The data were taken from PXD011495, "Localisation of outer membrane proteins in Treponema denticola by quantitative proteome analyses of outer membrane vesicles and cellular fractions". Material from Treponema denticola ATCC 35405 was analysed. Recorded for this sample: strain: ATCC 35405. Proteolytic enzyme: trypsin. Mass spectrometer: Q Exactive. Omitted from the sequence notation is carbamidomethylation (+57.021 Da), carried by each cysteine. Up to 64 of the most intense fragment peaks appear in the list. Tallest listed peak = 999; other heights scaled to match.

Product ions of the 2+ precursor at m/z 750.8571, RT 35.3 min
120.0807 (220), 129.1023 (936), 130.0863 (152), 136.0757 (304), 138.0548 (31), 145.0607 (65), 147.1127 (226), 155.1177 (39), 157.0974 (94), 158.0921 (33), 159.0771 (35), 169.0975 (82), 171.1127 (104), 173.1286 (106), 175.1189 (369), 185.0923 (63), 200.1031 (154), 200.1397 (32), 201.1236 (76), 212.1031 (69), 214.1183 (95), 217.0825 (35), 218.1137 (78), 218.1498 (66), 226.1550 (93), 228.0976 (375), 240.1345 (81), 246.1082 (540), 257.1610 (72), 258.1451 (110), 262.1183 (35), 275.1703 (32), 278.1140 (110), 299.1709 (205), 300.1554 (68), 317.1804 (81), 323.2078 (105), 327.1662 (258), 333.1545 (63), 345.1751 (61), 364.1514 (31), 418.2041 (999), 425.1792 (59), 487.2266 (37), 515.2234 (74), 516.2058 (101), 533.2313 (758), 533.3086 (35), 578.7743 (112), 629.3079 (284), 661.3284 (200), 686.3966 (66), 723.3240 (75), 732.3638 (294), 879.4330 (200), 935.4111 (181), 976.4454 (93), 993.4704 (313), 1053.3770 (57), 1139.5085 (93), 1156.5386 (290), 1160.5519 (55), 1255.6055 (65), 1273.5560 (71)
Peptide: SGTVYNFAKDGGER, confident, 99%
Monoisotopic mass: 1499.7005 Da
Error: -0.5 ppm
Explained intensity: 65%
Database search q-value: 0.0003
Source protein: Lipoprotein, putative (TDE_1072, Q73NT0)
Protein positions: 650-663
Organism: Treponema denticola
Precursor neutral mass: 1499.700 Da
Residues the ladder does not order: S1-G2, G11-E13
Marked peaks: 175.12 (y1), 418.20 (y4), 533.23 (y5), 661.33 (y6), 732.36 (y7), 879.43 (y8), 993.47 (y9), 1156.54 (y10), 578.77 (y10++), 1255.61 (y11), 145.06 (b2), 246.11 (b3), 345.18 (b4), 158.09 (y1-NH3), 515.22 (y5-H2O), 516.21 (y5-NH3), 976.45 (y9-NH3), 1139.51 (y10-NH3), 228.10 (b3-H2O), 327.17 (b4-H2O), 218.11 (a3), 317.18 (a4), 159.08 (int(GT)), 173.13 (int(TV-CO)), 200.14 (int(AK)), 201.12 (int(TV)), 240.13 (int(GTV-H2O)), 258.15 (int(GTV)), 262.12 (int(NF)), 278.11 (int(YN)), 333.15 (int(NFA)), 425.18 (int(YNF)), 120.08 (imm F), 136.08 (imm Y)